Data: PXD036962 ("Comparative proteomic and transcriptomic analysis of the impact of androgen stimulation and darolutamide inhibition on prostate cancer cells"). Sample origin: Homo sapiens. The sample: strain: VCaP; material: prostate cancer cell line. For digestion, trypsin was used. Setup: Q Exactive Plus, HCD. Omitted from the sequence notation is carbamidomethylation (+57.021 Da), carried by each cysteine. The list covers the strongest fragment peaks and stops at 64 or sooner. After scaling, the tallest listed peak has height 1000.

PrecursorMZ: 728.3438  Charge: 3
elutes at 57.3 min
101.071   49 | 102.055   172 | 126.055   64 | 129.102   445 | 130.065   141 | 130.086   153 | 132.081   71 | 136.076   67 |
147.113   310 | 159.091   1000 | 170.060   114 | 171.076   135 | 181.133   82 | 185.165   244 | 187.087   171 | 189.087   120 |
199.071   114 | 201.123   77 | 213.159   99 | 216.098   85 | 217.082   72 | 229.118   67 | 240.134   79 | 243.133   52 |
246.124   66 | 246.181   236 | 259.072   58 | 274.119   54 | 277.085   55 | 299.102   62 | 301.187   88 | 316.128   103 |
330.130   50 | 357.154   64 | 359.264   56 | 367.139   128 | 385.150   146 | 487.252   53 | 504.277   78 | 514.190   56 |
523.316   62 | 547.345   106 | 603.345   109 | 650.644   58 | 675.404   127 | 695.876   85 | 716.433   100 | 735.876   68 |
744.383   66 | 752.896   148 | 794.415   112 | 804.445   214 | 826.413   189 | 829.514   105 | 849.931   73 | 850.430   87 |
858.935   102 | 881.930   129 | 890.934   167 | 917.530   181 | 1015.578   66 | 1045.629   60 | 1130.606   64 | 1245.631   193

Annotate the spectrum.
101.071 [Imm-Q], 102.055 [a1], 129.102 [y1-H2O], 130.086 [y1-NH3], 147.113 [y1], 159.091 [Imm-W], 185.165 [internal-IV-CO], 189.087 [a2], 199.071 [b2-H2O], 213.159 [internal-IV], 216.098 [internal-QS], 217.082 [b2], 243.133 [internal-LE], 246.124 [internal-SW-CO], 246.181 [y2], 274.119 [internal-SW], 277.085 [internal-EM(+15.99)], 316.128 [internal-WE], 359.264 [y3], 385.150 [b3-H2O], 514.190 [b4-H2O], 523.316 [y9^2+], 547.345 [y5], 675.404 [y6], 695.876 [y12^2+], 744.383 [y13-NH3^2+], 752.896 [y13^2+], 794.415 [y14-CH4SO^2+], 804.445 [y7], 826.413 [y14^2+], 858.935 [y15-CH4SO^2+], 881.930 [y15-H2O^2+], 890.934 [y15^2+], 917.530 [y8], 1045.629 [y9]

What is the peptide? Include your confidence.
ESWEM(+15.99)NSEEKLEQSTIVK
Estimated confidence: confident, 99%
Alternatives: none in contention

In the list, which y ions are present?
y1, y2, y3, y5, y6, y7, y8, y9, y12, y13, y14 and y15.

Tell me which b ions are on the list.
b2.

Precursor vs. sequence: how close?
The m/z calculates to 728.3439, so the error is -0.2 ppm.